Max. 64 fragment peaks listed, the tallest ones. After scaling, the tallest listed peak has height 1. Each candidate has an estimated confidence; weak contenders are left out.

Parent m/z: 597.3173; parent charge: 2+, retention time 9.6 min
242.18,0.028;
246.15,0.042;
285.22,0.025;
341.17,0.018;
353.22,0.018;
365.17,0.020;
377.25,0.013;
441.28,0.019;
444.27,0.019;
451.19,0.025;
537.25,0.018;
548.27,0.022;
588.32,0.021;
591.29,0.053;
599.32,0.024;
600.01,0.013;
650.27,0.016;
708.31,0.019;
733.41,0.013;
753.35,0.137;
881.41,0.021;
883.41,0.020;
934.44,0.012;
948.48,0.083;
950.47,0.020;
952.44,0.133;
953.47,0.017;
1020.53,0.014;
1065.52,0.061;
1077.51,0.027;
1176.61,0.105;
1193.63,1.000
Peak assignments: 246.15 = y2 +AR | 753.35 = y6 | 881.41 = y7 +Q | 952.44 = y8 +A | 1065.52 = y9 +L | 242.18 = b2 +KL | 441.28 = b4 +AQ | 948.48 = b8 | 934.44 = y8-H2O | 285.22 = a3 | 588.32 = parent-H2O²⁺ | 1193.63 = parent
Putative peptide: KLAQYQSEAR, probability 99%
Formula: C51H84N16O17
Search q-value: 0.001
Source protein: DUF541 domain-containing protein (SAMN05444388_11433, A0A1M6XYU0)
Species: Flavobacterium johnsoniae
Termini: one end was not made by the enzyme
Order taken from the database: Y5-E8, A9-R10

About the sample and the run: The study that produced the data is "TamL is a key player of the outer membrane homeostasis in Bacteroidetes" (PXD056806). The sample was obtained from Flavobacterium johnsoniae. Conditions of this sample: medium: CYE medium. Digestion protease: trypsin. Mass spectrometer used: timsTOF Pro.